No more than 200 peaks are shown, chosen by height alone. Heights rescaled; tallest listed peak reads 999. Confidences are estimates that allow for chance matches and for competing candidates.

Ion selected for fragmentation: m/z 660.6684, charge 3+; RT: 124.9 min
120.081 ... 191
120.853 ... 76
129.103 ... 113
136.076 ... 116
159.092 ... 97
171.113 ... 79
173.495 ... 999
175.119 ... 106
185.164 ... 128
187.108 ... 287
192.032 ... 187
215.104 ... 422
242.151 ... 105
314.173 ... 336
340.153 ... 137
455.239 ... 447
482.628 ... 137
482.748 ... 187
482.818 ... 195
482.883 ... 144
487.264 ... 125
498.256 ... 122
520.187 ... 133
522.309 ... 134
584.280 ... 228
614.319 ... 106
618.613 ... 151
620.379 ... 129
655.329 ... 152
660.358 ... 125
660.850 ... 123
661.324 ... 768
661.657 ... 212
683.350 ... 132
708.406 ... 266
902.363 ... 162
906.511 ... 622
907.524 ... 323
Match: DVVLQWGEM[Oxidation]PTSVAYIR 90%
Modifications: oxidation on M9
Formula: C89H138N22O27S
Mass error: +0.6 ppm
Intensity explained: 30%
Bond coverage: 6 of 16
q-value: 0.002
From protein: Mitogen-activated protein kinase kinase kinase kinase 4 (MAP4K4, O95819)
Location: 1153-1169
What each peak is: 136.076: Imm-Y | 159.092: Imm-W | 175.119: y1 | 187.108: a2 | 215.104: b2 | 314.173: b3 | 520.187: int(WGEM[Oxidation]) | 522.309: y4 | 708.406: y6 | 906.511: y8

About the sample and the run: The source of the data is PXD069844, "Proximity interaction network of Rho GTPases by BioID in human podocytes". Source species: Homo sapiens. Recorded for this sample: material: immortalized podocytes, streptavidin pulldown; treatment: BioID bait Rac1; genotype: wild type. The enzyme used for digestion was trypsin. The mass spectrometer was Orbitrap Fusion.